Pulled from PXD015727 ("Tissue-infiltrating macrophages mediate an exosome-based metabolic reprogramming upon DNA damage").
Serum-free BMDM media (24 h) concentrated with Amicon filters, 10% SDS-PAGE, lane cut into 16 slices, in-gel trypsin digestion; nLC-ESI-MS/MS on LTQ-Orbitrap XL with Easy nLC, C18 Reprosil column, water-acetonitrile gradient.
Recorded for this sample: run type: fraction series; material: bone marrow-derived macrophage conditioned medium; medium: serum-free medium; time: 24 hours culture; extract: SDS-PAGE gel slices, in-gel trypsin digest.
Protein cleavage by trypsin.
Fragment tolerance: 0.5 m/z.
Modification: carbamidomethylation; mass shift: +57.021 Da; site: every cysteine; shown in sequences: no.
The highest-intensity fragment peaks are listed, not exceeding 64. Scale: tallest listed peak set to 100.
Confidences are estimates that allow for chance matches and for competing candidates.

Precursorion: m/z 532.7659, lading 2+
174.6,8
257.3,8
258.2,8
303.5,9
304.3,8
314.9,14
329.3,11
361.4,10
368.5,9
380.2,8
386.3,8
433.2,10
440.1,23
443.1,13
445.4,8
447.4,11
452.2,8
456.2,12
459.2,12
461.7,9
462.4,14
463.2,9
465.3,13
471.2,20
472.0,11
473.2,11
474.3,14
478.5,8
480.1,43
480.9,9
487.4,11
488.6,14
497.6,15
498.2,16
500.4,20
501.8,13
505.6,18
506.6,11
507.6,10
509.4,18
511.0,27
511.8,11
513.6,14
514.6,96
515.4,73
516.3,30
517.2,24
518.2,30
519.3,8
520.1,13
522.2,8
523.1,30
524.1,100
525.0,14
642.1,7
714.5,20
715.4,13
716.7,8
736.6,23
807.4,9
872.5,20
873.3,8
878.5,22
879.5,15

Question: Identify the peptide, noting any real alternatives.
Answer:
1. VSAAKEQGTSS (high, 99%)

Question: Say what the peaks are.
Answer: 736.6 y7 | 807.4 y8 +A | 878.5 y9 +A | 329.3 b4 | 714.5 b7 +KEQ | 386.3 b8^2 +G | 872.5 b9 +T | 524.1 precursor-18^2 | 873.3 b9 iso1 | 879.5 y9 iso1

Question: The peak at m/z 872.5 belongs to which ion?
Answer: The peak at m/z 872.5 is assigned to b9, which represents the first 9 residues (VSAAKEQGT), charge 1+.